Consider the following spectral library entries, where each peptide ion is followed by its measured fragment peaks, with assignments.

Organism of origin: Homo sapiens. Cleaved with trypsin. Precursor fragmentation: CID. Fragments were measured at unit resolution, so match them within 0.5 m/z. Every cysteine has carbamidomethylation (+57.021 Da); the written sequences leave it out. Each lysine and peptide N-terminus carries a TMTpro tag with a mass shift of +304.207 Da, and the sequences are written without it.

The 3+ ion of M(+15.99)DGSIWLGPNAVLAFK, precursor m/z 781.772
(418.2 10%)
(451.3 73%) = y1
(452.2 14%)
(582.3 8%)
(598.4 100%) = y2
(599.3 23%) = y2 isotope
(669.4 49%) = y3
(670.4 15%) = y3 isotope
(731.8 61%)
(732.4 66%) = b11++
(732.8 21%)
(733.7 11%)
(736.6 8%)
(754.5 8%)
(761.3 9%)
(764.4 33%)
(764.9 8%)
(765.5 9%)
(766.4 9%)
(770.2 15%)
(770.8 10%)
(773.0 10%)
(824.4 22%) = b5
(825.3 11%) = b5 isotope
(838.0 36%) = b13++
(838.4 28%)
(839.0 20%)
(855.9 8%)
(873.4 57%)
(873.9 69%) = b14++
(874.4 33%)
(881.7 10%) = y5
(947.0 17%)
(947.4 26%) = b15++
(948.0 8%)
(974.5 19%)
(1010.5 16%) = b6
(1123.6 37%) = b7
(1124.6 19%) = b7 isotope
(1146.7 17%) = y8-NH3
Chance of being right: 99%

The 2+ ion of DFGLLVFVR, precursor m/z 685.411
(351.2 12%)
(420.2 25%) = b1
(421.2 8%) = y3
(430.0 16%)
(451.3 35%)
(522.3 14%)
(523.4 8%)
(548.3 9%)
(567.3 9%) = b2
(585.2 7%)
(618.4 8%)
(640.3 9%)
(641.8 14%)
(649.4 24%)
(667.4 100%)
(668.3 16%)
(673.4 10%)
(673.9 12%)
(674.5 8%)
(676.4 30%) = p-H2O++
(676.9 12%)
(737.4 8%) = b4
(763.0 11%)
(803.5 12%) = y7
(850.5 20%) = b5
(882.0 8%)
(949.6 21%) = b6
(950.6 58%) = y8
(951.6 15%) = y8 isotope
(1096.6 12%) = b7
(1195.7 8%) = b8
(1208.7 18%)
(1209.7 27%)
(1210.7 17%)
(1211.7 12%)
(1212.8 23%)
(1213.7 29%)
(1214.7 40%)
(1215.7 32%)
(1216.7 8%)
Chance of being right: 99%

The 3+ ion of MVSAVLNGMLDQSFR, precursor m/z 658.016
(322.2 18%) = y2
(396.8 25%)
(409.2 21%) = y3
(453.3 16%)
(510.3 8%) = b7++
(537.3 26%) = y4
(538.3 13%)
(538.8 100%) = b8++
(539.4 34%)
(557.8 19%)
(582.3 11%)
(590.8 8%) = y10++
(595.3 12%) = b9-H2O++
(595.8 20%)
(596.4 9%)
(604.3 34%) = b9++ or b3-H2O
(604.9 9%)
(622.4 8%) = b3
(625.0 9%)
(640.4 51%) = y11++
(641.3 9%)
(646.3 18%)
(646.7 9%)
(648.8 9%)
(652.3 41%) = y5
(693.5 27%) = b4
(765.4 46%) = y6
(766.5 13%) = y6 isotope
(792.5 52%) = b5
(793.5 12%) = b5 isotope
(825.9 32%) = b13++
(826.5 25%)
(891.0 8%)
(896.4 11%) = y7
(905.6 14%) = b6
(953.5 22%) = y8
(954.6 11%) = y8 isotope
(1050.5 8%) = y9-NH3
(1067.5 16%) = y9
(1068.6 8%) = y9 isotope
Chance of being right: 99%

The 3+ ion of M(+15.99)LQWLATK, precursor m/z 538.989
(303.2 13%)
(346.1 5%)
(359.7 10%) = y4-H2O++
(421.1 12%)
(426.3 6%)
(439.1 16%)
(440.3 46%) = b4++
(440.8 18%)
(443.2 6%)
(446.1 14%)
(451.3 43%) = y1
(452.3 7%) = b1
(452.7 8%) = y5-H2O++
(482.8 7%)
(496.2 9%)
(496.8 100%) = b5++
(497.3 39%)
(511.8 16%)
(521.2 39%)
(522.2 6%)
(527.0 35%)
(527.5 14%)
(529.8 7%)
(530.3 9%)
(532.3 12%) = b6++
(533.0 96%) = p-H2O+++
(552.4 43%) = y2
(553.4 7%) = y2 isotope
(582.8 34%) = b7++ or y7++
(583.4 20%)
(605.4 40%) = y3-H2O
(606.4 8%)
(623.4 34%) = y3
(624.4 6%) = y3 isotope
(693.4 20%) = b3
(694.4 6%) = b3 isotope
(718.5 9%) = y4-H2O
(879.5 20%) = b4
(880.5 7%) = b4 isotope
(992.6 6%) = b5
Chance of being right: 99%